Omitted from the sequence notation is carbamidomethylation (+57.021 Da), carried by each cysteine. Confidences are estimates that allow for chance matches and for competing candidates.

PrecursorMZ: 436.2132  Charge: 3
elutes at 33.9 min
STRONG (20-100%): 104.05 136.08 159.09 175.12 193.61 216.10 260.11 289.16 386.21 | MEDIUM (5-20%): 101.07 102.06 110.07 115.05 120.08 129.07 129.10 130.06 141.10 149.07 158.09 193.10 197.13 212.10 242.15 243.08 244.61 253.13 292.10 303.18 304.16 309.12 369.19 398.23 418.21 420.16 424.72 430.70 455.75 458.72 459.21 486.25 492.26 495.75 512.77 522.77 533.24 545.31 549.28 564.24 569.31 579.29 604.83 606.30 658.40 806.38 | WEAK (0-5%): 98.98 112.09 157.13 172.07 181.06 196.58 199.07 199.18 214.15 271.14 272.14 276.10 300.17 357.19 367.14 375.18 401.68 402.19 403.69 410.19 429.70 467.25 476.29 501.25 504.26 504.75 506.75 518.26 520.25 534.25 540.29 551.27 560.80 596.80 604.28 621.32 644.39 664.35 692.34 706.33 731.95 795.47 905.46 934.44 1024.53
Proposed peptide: MQIQK(gg)EMER
Conf.: very strong, 98%
PTMs: a diglycine remnant of ubiquitin on K5 | Backbone bonds with an ion: 6 of 8 | Neutral mass: 1305.618 Da
Labelled peaks: 101.07 Imm-Q, 102.06 Imm-E, 104.05 Imm-M, 112.09 Imm-R-NH3, 158.09 y1-NH3, 175.12 y1, 243.08 b2-NH3, 260.11 b2, 304.16 y2, 403.69 y5 2+, 458.72 y6-H2O 2+, 459.21 y6-NH3 2+, 501.25 b4, 564.24 y4, 579.29 y8-H2O 2+, 806.38 y5, 934.44 y6

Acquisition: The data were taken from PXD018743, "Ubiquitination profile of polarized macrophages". Organism(s): Mus musculus. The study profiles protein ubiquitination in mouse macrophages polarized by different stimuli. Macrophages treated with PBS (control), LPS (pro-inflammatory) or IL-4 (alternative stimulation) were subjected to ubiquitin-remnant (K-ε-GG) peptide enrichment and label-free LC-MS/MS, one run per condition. Recorded for this sample: material: macrophages; treatment: vehicle (PBS); extract: K-ε-GG ubiquitin remnant peptide enrichment. The sample was digested using trypsin. Fragment spectra were generated by HCD and measured on Q Exactive.